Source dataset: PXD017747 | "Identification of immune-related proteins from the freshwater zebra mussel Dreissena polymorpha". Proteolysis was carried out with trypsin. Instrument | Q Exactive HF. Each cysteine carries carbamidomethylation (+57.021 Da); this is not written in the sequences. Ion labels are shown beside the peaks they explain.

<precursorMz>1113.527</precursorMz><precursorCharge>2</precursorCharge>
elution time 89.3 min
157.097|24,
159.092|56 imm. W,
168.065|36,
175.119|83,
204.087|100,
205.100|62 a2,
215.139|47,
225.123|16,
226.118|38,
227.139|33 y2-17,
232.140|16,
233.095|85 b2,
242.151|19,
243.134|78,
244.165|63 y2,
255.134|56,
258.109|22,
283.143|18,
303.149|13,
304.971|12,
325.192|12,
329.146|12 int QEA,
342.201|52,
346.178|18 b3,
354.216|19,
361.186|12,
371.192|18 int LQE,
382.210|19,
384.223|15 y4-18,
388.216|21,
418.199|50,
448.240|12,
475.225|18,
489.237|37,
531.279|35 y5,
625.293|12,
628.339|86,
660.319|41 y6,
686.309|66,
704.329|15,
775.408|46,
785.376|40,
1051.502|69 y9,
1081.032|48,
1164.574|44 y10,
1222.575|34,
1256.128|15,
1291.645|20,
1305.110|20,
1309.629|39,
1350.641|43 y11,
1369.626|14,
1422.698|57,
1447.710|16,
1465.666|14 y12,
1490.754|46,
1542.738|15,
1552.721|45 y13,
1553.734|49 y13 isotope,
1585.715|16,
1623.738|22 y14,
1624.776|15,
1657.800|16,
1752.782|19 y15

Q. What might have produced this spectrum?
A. TMLQEASDWLYEVEEGTPK (0.90)

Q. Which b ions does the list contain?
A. b2 and b3.

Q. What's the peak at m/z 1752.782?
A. The ion observed at m/z 1752.782 is y15. It represents the last 15 residues (EASDWLYEVEEGTPK), charge 1+.